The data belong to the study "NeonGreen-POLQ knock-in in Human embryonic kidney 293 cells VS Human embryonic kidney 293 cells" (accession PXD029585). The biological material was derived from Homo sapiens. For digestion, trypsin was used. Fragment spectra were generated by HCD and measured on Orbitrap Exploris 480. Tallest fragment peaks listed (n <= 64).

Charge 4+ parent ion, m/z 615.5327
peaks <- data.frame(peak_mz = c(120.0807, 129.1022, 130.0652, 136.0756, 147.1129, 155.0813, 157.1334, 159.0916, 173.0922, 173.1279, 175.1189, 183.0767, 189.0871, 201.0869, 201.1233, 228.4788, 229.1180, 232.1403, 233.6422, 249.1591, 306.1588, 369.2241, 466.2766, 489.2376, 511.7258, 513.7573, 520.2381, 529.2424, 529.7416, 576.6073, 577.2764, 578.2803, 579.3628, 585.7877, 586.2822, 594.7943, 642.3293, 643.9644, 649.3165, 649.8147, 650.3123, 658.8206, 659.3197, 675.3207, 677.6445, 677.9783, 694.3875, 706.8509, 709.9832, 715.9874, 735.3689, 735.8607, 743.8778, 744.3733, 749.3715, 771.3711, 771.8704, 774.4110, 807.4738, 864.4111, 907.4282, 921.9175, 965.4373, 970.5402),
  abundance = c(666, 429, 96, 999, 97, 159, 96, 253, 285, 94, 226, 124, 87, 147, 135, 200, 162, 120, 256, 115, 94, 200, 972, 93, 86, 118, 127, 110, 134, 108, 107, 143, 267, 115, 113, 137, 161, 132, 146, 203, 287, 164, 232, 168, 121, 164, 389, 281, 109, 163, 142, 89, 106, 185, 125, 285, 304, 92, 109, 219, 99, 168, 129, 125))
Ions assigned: {"175.1189": "y1", "232.1403": "y2", "513.7573": "y9^2", "578.2803": "y10^2", "642.3293": "y11^2", "706.8509": "y12^2", "771.3711": "y13^2", "864.4111": "y14^2", "576.6073": "y14^3", "921.9175": "y15^2", "965.4373": "y16^2", "643.9644": "y16^3", "677.6445": "y17^3", "715.9874": "y18^3", "201.0869": "b2", "183.0767": "b2-18", "173.0922": "a2", "120.0807": "imm. F", "159.0916": "imm. W", "677.9783": "y17^3+i", "771.8704": "y13^2+i"}
Putative peptide: EALDTSDWEEKEFGFRGTEGR
Chance of being right: 99%
Chemical formula: C106H155N29O39; Mass error: -0.8 ppm; Bond coverage: 13 of 20; Protein's organism: Homo sapiens; Observed mass: 2458.102 Da; Residues the ladder does not order: E1-A2, F13-E19
Probably mixed in: QHEAQHGVTSLQLGYIDLPPPR (4+), giving y3 369.2241, y4 466.2766, y5 579.3628, y6 694.3875, y7 807.4738, y8 970.5402